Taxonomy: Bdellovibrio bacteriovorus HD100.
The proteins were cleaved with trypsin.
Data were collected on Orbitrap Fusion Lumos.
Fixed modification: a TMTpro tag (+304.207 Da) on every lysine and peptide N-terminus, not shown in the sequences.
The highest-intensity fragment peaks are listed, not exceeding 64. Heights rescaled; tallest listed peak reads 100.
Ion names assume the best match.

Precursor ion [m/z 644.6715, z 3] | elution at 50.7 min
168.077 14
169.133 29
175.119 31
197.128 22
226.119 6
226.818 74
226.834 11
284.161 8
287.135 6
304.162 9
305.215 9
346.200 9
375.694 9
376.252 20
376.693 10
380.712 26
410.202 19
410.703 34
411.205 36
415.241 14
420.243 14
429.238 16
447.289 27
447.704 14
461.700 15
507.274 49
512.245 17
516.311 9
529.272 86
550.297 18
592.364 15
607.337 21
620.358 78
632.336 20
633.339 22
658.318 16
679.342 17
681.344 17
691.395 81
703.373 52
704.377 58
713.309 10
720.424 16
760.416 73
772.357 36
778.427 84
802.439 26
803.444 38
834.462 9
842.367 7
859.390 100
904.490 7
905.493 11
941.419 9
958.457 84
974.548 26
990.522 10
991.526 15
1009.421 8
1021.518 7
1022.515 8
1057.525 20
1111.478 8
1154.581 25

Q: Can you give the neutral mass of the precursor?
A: Computed: 1930.993 Da. Method: (m/z − 1.00728) × 3.

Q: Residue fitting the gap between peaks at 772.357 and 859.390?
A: Subtraction gives 87.033, which matches the residue mass of serine (S) (87.032).

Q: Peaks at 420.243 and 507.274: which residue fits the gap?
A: Spacing 87.031 -> serine (S), residue mass 87.032.

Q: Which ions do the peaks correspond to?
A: y7 (859.390), y4 (529.272), b5 (778.427), y8 (958.457), b4 (691.395), b3 (620.358), b5-H2O (760.416), b2 (507.274), y6 (772.357), y1 (175.119), PV-CO internal (169.133), b7 (974.548), y10 (1154.581), PV internal (197.128), y9 (1057.525), y4-NH3 (512.245), y5 (658.318), a3 (592.364), b1 (420.243), tag ion (305.215), y2 (304.162), SPV internal (284.161), y7-NH3 (842.367), y2-NH3 (287.135), PQ internal (226.119)

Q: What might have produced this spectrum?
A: DSLASPVVSNEPQER
Confidence: 99%
Close rivals: none

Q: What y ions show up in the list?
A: y1, y2, y4, y5, y6, y7, y8, y9 and y10.